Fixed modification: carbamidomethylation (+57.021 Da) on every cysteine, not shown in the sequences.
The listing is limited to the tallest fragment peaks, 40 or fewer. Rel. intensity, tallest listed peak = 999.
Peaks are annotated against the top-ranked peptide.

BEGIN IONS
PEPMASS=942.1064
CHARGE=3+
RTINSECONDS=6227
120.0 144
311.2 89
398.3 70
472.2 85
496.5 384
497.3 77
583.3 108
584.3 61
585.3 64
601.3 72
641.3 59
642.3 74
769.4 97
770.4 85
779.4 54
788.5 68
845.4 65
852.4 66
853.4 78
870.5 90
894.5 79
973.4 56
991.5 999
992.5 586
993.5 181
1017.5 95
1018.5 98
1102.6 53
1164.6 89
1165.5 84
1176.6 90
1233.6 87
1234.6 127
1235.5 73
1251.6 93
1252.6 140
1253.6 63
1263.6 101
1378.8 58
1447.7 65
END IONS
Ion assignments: 894.5: y7+ | 991.5: y8+ +P | 496.5: y8++ | 1176.6: y10+ +GQ | 1263.6: y11+ +S | 641.3: b5+ | 769.4: b6+ +Q | 870.5: b7+ +T | 1017.5: b8+ +F | 1164.6: b9+ +F | 1251.6: b10+ +S | 1447.7: b12+ +PV | 779.4: y6-H2O+ | 973.4: y8-H2O+ | 1102.6: y9-NH3+ | 852.4: b7-H2O+ | 1233.6: b10-H2O+ | 1234.6: b10-NH3+ | 1252.6: y22-H2O++ or y22-NH3++ | 120.0: Imm-F | 992.5: y8+ isotope | 1235.5: b10-NH3+ isotope
Possible sequences:
1. [+42.0106]-M[+15.9949]NHTVQTFFSPVNSGQPPNYEMLK - 0.98
Mods: acetylation on the N-terminus and oxidation on M1; Molecular formula: C125H186N32O39S2; Precursor mass error: -0.8 ppm; Matched intensity: 71%; Measured neutral mass: 2823.297 Da; Order not shown by the fragments: M1-V5, P11-V12, G15-Q16, P18-K24

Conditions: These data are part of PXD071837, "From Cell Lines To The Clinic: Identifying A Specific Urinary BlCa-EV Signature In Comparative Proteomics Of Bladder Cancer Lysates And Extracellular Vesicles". Sample organism: Homo sapiens. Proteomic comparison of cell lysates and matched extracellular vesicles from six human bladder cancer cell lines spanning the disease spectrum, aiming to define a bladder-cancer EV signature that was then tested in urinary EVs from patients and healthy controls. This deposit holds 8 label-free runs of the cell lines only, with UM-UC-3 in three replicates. Proteins were cut into peptides with trypsin. MS2 spectra: HCD, acquired on Orbitrap Eclipse. Fragment m/z values are accurate only to about 0.5.